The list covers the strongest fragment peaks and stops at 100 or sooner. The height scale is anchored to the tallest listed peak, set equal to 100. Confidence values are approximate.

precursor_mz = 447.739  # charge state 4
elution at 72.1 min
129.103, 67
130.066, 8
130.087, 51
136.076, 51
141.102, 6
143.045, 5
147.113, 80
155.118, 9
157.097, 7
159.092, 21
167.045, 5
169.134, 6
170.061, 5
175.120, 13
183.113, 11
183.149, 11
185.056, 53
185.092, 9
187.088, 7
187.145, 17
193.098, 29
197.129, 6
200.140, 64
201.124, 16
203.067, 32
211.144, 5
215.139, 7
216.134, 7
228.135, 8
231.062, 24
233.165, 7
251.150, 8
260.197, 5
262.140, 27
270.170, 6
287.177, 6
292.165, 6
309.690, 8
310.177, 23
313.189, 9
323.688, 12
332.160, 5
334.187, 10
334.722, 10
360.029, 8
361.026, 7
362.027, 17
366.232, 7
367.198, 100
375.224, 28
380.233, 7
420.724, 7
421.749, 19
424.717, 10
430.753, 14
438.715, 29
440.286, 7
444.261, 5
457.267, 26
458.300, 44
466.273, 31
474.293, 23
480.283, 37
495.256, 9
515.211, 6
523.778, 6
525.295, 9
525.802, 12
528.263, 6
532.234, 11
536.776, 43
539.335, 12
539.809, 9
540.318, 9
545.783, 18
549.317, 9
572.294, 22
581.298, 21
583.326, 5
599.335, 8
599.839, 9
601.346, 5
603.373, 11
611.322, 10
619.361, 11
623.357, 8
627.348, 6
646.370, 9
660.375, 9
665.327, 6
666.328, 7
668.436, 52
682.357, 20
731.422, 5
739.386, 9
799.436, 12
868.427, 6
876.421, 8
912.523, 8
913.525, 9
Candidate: DDPSKPVHLTAFLGYK
Confidence: confident
Also possible: none
PTMs: none | Molecular formula: C83H126N20O24 | Share of listed intensity explained: 43% | Bond coverage: 11 of 15 | Protein: Large ribosomal subunit protein uL3 (RPL3, P39023) | Species: Homo sapiens | Neutral mass: 1786.927 Da
Fragment ions: y1-H2O 129.103 | y1-NH3 130.087 | imm(Y) 136.076 | y1 147.113 | a2 203.067 | b2 231.062 | y2-H2O 292.165 | y2 310.177 | int. PSK 313.189 | int. PVH 334.187 | y3 367.198 | b8^2 438.715 | y4 480.283 | b9^2 495.256 | y9^2 525.295 | b10-H2O^2 536.776 | b10^2 545.783 | b11-H2O^2 572.294 | b11^2 581.298 | int. PVHLTA 619.361 | y11^2 623.357 | y5 627.348 | int. PSKPVH 646.370 | y7 799.436 | b8 876.421 | y8 912.523 | y8 M+1 913.525

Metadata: Sample source (organism): Homo sapiens. The study maps proteins released by human myeloid cells undergoing TNF-induced apoptosis or necroptosis using label-free proteomics in time-course experiments. These runs are total proteomes of cells treated with vehicle, a caspase inhibitor, or TNF plus a SMAC mimetic for 1 to 7 hours. The proteins underwent trypsin digestion. Ions fragmented via HCD.